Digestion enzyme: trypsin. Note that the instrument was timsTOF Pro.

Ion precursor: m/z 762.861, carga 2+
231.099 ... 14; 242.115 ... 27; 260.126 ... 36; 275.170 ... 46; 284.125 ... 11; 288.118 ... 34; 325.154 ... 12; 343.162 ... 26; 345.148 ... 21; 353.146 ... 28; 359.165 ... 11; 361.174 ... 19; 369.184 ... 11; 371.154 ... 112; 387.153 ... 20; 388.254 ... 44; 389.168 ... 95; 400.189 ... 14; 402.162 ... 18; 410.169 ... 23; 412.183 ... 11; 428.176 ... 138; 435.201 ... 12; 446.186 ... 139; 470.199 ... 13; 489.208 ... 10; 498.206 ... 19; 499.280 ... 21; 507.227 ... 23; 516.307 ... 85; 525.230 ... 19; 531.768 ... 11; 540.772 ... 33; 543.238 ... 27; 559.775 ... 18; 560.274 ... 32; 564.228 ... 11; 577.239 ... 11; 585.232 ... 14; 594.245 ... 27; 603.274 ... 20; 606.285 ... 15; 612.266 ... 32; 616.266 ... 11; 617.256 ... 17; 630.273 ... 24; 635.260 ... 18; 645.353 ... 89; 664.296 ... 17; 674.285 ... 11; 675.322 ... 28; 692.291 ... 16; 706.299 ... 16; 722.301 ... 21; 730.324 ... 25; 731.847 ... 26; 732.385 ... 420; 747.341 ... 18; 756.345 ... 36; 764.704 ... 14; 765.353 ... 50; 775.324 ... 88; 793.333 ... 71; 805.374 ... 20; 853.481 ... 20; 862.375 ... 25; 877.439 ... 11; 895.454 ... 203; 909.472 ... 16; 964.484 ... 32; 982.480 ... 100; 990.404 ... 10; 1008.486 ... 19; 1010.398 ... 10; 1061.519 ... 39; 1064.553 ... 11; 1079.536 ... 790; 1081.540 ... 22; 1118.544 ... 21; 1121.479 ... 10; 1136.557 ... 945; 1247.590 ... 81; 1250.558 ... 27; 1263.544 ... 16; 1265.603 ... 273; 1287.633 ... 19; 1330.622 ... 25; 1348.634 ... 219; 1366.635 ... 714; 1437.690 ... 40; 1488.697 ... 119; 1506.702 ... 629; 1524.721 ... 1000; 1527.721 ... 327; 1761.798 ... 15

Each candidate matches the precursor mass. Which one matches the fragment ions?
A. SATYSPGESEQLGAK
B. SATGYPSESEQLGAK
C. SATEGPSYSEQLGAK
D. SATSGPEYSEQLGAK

C, that is, SATEGPSYSEQLGAK. b and y ions that find a matching peak: 12 for A, 12 for B, 19 for C and 13 for D.

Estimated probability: 99%
Peak labels: 275.170 y3, 388.254 y4, 516.307 y5, 645.353 y6, 732.385 y7, 895.454 y8, 982.480 y9, 1079.536 y10, 1136.557 y11, 1265.603 y12, 1366.635 y13, 1437.690 y14, 260.126 b3, 389.168 b4, 446.186 b5, 543.238 b6, 630.273 b7, 793.333 b8, 1250.558 b12, 499.280 y5-NH3, 877.439 y8-H2O, 964.484 y9-H2O, 1061.519 y10-H2O, 1118.544 y11-H2O, 559.775 y11-H2O 2+, 560.274 y11-NH3 2+, 1247.590 y12-H2O, 1348.634 y13-H2O, 675.322 y13-NH3 2+, 242.115 b3-H2O, 371.154 b4-H2O, 428.176 b5-H2O, 525.230 b6-H2O, 612.266 b7-H2O, 775.324 b8-H2O, 1524.721 precursor, 231.099 internal-TE, 284.125 internal-EGP, 288.118 internal-TEG, 564.228 internal-PSYSE, 692.291 internal-PSYSEQ